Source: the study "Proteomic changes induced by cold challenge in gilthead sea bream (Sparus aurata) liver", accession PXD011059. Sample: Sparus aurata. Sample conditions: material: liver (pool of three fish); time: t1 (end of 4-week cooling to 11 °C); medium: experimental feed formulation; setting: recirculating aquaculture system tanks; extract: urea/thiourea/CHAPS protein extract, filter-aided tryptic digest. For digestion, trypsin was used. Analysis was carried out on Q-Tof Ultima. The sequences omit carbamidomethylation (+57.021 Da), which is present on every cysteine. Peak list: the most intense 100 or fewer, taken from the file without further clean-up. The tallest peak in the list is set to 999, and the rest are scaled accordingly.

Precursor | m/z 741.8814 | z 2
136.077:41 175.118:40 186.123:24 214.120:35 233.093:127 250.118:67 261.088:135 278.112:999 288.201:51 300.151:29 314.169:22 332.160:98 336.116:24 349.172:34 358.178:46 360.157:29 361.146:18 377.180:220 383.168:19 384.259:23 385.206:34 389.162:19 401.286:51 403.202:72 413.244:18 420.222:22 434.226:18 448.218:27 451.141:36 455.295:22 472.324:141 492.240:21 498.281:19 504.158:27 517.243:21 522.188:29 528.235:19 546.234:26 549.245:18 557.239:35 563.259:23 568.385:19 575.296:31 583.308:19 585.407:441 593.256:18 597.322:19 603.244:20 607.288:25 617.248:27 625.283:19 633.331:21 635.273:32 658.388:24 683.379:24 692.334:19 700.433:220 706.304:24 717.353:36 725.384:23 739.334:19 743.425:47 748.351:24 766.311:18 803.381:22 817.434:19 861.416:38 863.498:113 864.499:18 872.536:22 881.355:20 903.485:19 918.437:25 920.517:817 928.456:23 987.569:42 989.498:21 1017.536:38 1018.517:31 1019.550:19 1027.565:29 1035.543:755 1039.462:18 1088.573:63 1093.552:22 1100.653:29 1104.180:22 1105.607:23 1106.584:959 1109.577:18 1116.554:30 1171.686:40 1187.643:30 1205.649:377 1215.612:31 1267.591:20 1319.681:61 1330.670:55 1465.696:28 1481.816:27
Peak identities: b2 (278.11); y10 (1106.58); y8 (920.52); y9 (1035.54); y5 (585.41); y11 (1205.65); b3 (377.18); y6 (700.43); y4 (472.32); b2-NH3 (261.09); y7 (863.50); a2 (250.12); y10-H2O (1088.57); y12 (1319.68); y2 (288.20); y3 (401.29); imm. Y (136.08); y1 (175.12); y9-H2O (1017.54); internal-DGYD (451.14); internal-NV (214.12); y9-NH3 (1018.52); y11-H2O (1187.64); b3-NH3 (360.16); internal-DIA (300.15); b4 (448.22); internal-NV-CO (186.12); internal-DGY (336.12); y3-NH3 (384.26); y4-NH3 (455.30); a4 (420.22); b6-NH3 (603.24); y8-NH3 (903.49); y5-NH3 (568.39); y7 isotope (864.50); internal-DIAL (413.24)
Best hit: YNVADGYDIALLR
Confidence in the match: 0.99
Protein: pancreatic elastase (CELA1, A0A671UDT7)
Precursor neutral mass: 1481.748 Da
Order not fixed by the main ion series: none